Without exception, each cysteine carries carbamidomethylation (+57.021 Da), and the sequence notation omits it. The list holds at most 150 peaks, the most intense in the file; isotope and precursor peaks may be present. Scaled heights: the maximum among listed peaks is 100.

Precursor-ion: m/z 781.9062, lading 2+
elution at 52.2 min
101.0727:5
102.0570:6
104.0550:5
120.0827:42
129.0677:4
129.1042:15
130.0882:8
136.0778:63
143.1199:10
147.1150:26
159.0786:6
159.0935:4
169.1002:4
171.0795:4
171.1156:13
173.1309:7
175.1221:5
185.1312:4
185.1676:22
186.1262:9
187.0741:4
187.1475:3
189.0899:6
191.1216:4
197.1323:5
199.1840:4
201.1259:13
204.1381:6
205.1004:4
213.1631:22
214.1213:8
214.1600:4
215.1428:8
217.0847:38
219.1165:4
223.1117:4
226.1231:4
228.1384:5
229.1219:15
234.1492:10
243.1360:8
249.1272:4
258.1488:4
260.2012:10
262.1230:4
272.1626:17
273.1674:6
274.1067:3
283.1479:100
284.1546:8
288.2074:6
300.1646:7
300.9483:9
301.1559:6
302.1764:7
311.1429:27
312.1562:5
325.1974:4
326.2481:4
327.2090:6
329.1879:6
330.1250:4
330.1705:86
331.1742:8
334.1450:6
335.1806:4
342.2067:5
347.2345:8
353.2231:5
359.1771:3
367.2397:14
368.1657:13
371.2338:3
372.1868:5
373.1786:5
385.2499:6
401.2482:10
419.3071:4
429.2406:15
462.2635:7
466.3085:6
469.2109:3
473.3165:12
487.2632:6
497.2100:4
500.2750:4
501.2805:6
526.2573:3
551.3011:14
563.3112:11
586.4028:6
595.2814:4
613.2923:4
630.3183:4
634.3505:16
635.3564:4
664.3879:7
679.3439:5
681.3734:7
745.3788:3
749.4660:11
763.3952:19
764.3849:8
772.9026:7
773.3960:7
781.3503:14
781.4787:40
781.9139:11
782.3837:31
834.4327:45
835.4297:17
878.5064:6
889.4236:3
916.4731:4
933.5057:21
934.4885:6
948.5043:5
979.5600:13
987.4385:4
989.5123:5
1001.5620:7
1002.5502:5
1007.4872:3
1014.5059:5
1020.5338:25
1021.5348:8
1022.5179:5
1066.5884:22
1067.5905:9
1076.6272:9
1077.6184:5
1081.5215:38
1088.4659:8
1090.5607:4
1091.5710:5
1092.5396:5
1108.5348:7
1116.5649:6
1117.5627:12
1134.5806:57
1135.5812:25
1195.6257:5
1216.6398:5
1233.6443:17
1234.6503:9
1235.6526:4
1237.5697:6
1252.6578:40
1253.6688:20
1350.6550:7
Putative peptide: YFGESTEYINVIK
Match confidence: 99%
PTMs: none
Theoretical neutral mass: 1561.7664 Da
Precursor mass error: +20.1 ppm
Bond coverage: 10 of 12
Precursor neutral mass: 1561.798 Da
Fragment ions:
mz,ion
283.1479,a2
136.0778,imm Y
120.0827,imm F
1252.6578,y11
311.1429,b2
147.1150,y1
1066.5884,y9
1253.6688,y11 13C
129.1042,y1-H2O
368.1657,b3
979.5600,y8
473.3165,y4
749.4660,y6
260.2012,y2
1067.5905,y9 13C
130.0882,y1-NH3
772.9026,p-H2O++
878.5064,y7
334.1450,internal FGE
586.4028,y5
327.2090,internal INV
102.0570,imm E
1195.6257,y10
497.2100,b4
274.1067,internal GES

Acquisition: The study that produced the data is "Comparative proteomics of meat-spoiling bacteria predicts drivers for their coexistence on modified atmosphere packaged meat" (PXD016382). The proteins were cleaved with trypsin. Fragmentation by HCD; spectra measured on Q Exactive HF-X.